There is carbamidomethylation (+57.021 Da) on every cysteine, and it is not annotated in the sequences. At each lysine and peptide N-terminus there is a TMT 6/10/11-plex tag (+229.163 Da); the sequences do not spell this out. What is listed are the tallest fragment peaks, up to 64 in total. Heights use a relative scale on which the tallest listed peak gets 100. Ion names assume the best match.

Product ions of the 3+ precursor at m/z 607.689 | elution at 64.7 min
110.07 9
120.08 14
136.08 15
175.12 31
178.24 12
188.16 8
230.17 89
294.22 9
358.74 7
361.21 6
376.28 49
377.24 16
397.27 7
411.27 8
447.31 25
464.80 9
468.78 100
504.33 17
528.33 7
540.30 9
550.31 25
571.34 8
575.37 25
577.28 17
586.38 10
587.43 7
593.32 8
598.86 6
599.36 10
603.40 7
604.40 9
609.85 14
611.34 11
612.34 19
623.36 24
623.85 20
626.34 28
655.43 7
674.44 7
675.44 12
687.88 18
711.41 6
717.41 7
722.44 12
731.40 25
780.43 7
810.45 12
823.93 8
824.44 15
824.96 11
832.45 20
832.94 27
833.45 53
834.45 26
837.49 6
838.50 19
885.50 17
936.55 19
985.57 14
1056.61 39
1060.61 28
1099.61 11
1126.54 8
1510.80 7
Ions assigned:
mz,ion
468.78,b4^2
230.17,intact tag
376.28,y1
447.31,y2
575.37,y3
550.31,b5^2
623.85,b6^2
936.55,b4
687.88,b7^2
885.50,y5
136.08,immonium Y
120.08,immonium F
722.44,y4
1099.61,b5
294.22,b1^2
411.27,b3^2
587.43,b1
What it could be: {"KAYDYFQAK": "99%"}
Modifications: only the fixed ones
Monoisotopic mass: 1820.0441 Da
Explained intensity: 41%
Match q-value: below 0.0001
Source protein: PDZ domain-containing protein (PDZK1, A0ABI7ZKX1)
Location: 531-539
Taxon: Felis catus
Precursor neutral mass: 1820.045 Da

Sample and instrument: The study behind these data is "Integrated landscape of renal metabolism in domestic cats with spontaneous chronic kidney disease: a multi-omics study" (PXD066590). This sample is of Felis catus origin. The protease used was trypsin. MS used: Orbitrap Fusion Lumos.